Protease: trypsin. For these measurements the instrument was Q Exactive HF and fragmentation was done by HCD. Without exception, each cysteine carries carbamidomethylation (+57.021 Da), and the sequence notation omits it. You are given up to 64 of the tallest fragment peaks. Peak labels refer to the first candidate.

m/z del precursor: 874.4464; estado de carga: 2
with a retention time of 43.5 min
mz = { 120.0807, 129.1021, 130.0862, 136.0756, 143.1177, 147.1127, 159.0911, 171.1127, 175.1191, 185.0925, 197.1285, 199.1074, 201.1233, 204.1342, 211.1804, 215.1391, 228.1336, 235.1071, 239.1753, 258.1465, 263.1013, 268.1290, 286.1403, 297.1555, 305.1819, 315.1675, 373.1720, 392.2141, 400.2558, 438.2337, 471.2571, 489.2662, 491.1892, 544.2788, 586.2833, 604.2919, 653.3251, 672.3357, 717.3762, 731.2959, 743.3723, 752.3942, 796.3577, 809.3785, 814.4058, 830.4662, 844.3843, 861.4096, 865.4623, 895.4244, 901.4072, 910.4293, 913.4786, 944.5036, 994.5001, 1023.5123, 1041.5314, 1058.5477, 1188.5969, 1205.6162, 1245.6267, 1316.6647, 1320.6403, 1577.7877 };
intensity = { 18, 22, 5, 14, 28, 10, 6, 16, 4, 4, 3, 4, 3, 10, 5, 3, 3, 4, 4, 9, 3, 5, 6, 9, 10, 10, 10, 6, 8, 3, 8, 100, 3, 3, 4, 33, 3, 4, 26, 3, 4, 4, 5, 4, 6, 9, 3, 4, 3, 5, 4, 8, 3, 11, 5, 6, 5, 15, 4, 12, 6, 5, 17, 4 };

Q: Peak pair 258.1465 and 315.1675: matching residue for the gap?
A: Measured gap 57.0210 versus residue mass 57.0215: a match to glycine (G).

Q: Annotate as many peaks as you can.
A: y1 +K = 147.1127, y2 +G = 204.1342, y3 +T = 305.1819, y4 +S = 392.2141, y5 +P = 489.2662, y6 +D = 604.2919, y7 +I = 717.3762, y8 +I = 830.4662, y9 +N = 944.5036, y10 +N = 1058.5477, y11 +F = 1205.6162, y12 +D = 1320.6403, y15 +SGL = 1577.7877, b2 +GI = 171.1127, b3 +S = 258.1465, b4 +G = 315.1675, y1-18 = 129.1021, y1-17 = 130.0862, y5-18 = 471.2571, y6-18 = 586.2833, y11-17 = 1188.5969, b4-18 = 297.1555, b7-18 = 672.3357, b9-17 = 901.4072, a2 = 143.1177, int(PS) = 185.0925, int(IS) = 201.1233, int(NI) = 228.1336, int(DF-28) = 235.1071, int(DF) = 263.1013, int(GLD) = 286.1403, int(SGLD) = 373.1720, int(DFNN) = 491.1892, immonium F = 120.0807

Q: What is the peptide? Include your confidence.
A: GISGLDFNNIIDPSTGK
Confidence: 0.99
Runners-up: nothing close

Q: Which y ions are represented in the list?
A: y1, y2, y3, y4, y5, y6, y7, y8, y9, y10, y11, y12 and y15.

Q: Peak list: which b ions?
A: b2, b3 and b4.